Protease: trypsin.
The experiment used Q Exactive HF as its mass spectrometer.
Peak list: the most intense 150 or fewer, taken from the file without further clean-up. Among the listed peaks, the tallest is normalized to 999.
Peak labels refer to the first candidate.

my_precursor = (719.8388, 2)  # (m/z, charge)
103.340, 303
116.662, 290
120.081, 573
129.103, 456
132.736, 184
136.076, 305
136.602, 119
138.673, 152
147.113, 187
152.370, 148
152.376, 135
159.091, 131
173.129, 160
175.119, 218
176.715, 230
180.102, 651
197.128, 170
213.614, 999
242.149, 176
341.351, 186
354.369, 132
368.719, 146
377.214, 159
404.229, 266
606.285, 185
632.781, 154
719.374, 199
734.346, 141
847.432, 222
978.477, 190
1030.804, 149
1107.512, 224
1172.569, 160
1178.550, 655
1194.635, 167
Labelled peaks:
ion	m/z
y(1)-H2O	129.10
y(1)	147.11
imm(W)	159.09
b(2)-CH4SO	197.13
y(3)	404.23
y(5)	606.29
y(6)	734.35
y(7)	847.43
y(8)	978.48
y(9)	1107.51
y(10)	1178.55
Candidates: {"LM[Oxidation]AEMLQSDWAK": "very high, 99%"}
Modifications: oxidation on M2 | Theoretical neutral mass: 1437.6632 Da | Error: -0.1 ppm | Explained intensity: 32% | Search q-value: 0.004 | Observed mass: 1437.663 Da | Order not fixed by the main ion series: L1-M2, S8-D9, W10-A11